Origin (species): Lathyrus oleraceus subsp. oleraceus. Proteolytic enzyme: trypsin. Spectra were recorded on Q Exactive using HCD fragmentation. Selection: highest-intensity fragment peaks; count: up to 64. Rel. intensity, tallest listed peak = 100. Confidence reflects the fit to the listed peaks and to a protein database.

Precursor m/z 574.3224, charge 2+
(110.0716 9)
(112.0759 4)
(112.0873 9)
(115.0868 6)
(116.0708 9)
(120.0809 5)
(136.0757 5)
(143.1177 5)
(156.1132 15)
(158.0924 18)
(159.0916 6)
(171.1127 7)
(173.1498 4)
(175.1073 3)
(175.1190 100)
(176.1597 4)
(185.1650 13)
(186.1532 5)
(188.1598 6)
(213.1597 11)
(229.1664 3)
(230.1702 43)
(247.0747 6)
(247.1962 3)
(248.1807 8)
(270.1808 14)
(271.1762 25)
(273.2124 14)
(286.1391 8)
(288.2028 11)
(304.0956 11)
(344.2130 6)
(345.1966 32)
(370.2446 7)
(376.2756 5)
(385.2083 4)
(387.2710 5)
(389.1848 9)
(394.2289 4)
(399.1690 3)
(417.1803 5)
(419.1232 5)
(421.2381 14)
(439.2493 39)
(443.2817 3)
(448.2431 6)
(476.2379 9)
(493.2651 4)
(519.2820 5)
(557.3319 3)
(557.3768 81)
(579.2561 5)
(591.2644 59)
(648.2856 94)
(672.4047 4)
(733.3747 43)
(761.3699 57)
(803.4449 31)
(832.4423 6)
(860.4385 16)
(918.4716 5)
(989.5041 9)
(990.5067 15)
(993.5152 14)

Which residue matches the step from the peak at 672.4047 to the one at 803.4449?
A gap of 131.0402 fits methionine (M), residue mass 131.0405.

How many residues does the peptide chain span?
It contains 8 residues.

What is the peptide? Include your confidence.
[+229.1629]-DMDGIVIR [99%]

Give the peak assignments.
112.0873: imm R-17
143.1177: internal GI-28
158.0924: y1-17
171.1127: internal GI
175.1190: y1
185.1650: internal IV-28
213.1597: internal IV
230.1702: cleaved tag
247.0747: internal MD
270.1808: internal GIV
271.1762: y2-17
286.1391: internal DGI
288.2028: y2
304.0956: internal MDG
345.1966: b1
370.2446: y3-17
385.2083: internal DGIV
387.2710: y3
417.1803: internal MDGI
448.2431: a2
476.2379: b2
557.3768: y5
591.2644: b3
648.2856: b4
672.4047: y6
733.3747: a5
761.3699: b5
803.4449: y7
832.4423: a6
860.4385: b6

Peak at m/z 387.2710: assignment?
m/z 387.2710 represents y3, namely the last 3 residues (VIR), charge 1+.

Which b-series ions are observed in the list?
b1, b2, b3, b4, b5 and b6.

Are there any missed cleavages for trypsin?
Zero missed sites.